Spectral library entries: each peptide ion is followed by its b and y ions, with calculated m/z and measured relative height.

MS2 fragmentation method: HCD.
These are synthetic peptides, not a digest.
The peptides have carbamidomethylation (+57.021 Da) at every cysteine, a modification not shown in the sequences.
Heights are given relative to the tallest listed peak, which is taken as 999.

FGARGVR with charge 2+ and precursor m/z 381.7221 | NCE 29
175.1190 999 y1
205.0972 531 b2
244.1586 21 y4++
274.1874 42 y2
276.1343 42 b3
279.6772 106 y5++
308.1879 234 y6++
331.2088 531 y3
432.2354 85 b4
489.2568 170 b5
588.3253 383 b6
615.3685 42 y6

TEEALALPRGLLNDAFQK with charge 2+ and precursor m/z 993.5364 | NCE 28
147.1128 260 y1
231.0975 230 b2
275.1714 539 y2
360.1401 230 b3
422.2398 420 y3
431.1772 450 b4
493.2769 919 y4
544.2613 260 b5
608.3038 140 y5
615.2985 589 b6
686.3908 130 y12++
721.9094 150 y13++
722.3468 200 y6
728.3825 330 b7
747.4016 110 b14++
778.4514 160 y14++
782.9201 170 b15++
813.9699 500 y15++
835.4308 100 y7
856.4543 110 b16++
878.4912 589 y16++
920.4836 140 b17++
943.0125 30 y17++
981.5364 110 b9
1005.5364 120 y9
1038.5579 60 b10
1151.6418 120 b11
1258.6902 999 y11
1264.7260 190 b12
1371.7743 280 y12
1378.7689 140 b13
1442.8114 280 y13
1493.7958 609 b14
1555.8955 80 y14
1564.8330 280 b15
1711.9014 280 b16
1839.9600 80 b17

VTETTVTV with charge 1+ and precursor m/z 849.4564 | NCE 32
201.1234 999 b2
219.1339 295 y2
330.1660 589 b3
431.2137 256 b4
532.2613 282 b5
631.3297 128 b6